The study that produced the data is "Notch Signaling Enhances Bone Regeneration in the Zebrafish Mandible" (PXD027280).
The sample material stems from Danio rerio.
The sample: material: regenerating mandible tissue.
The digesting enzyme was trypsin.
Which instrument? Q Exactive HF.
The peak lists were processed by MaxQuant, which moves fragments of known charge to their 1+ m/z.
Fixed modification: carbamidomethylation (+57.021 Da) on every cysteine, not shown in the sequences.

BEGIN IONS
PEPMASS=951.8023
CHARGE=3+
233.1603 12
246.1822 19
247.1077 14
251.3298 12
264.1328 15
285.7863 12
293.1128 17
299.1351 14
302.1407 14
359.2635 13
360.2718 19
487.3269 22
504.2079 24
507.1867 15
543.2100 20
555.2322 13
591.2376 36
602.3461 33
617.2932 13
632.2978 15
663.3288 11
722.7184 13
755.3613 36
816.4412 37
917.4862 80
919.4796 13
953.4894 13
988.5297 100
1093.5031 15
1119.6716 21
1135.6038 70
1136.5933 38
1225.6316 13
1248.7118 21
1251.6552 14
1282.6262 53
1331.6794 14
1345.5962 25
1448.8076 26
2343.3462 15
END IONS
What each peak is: 246.1822 -> y2 +VK, 359.2635 -> y3 +I, 487.3269 -> y4 +Q, 602.3461 -> y5 +D, 816.4412 -> y7 +DV, 917.4862 -> y8 +T, 988.5297 -> y9 +A, 1135.6038 -> y10 +F, 1282.6262 -> y11 +M[Oxidation], 755.3613 -> b6, 1345.5962 -> b11, 293.1128 -> internal YE, 299.1351 -> internal SPN, 504.2079 -> internal PNYE, 543.2100 -> internal SYYE, 617.2932 -> internal PNYEI
What it could be:
* ISYYEVSPNYEILM[Oxidation]FATDVDQIVK	good, 90%
Chemical formula: C131H197N27O42S; Theoretical neutral mass: 2852.3830 Da; Precursor mass error: +0.7 ppm; Explained intensity: 59%; Cleavages seen: 11 of 23; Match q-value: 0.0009; Taxon: Danio rerio; Order not fixed by the main ion series: I1-V6, S7-E11, D18-V19, V23-K24